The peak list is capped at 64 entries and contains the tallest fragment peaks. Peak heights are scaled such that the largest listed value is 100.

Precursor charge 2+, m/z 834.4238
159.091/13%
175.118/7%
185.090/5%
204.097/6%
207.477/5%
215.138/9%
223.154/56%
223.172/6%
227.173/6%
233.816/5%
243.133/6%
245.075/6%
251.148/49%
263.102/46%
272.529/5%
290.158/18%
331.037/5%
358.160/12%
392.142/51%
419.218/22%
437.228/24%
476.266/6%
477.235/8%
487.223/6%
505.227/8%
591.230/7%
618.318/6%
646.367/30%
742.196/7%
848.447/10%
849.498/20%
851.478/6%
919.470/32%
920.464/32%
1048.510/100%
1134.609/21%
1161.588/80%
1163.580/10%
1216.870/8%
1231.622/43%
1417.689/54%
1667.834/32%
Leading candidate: LHWQFSQGGPIQNR (low, 60%)
What each peak is: 159.091 immonium W; 175.118 y1; 223.154 a2; 251.148 b2; 419.218 b3-H2O; 437.228 b3; 1231.622 y11; 1417.689 y12; 1667.834 parent

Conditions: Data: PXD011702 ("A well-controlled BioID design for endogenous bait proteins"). Taxon: Homo sapiens. Experimental condition: strain: HCT116; material: cells; treatment: doxorubicin and biotin; dose: doxorubicin 1 µM; biotin 50 µM; time: 24 h; medium: McCoy's 5A with dialyzed FBS; extract: streptavidin enrichment of biotinylated proteins. The digest was prepared with trypsin. Instrument | Q Exactive. Fragments with a clear isotope pattern were recalculated as singly charged ions.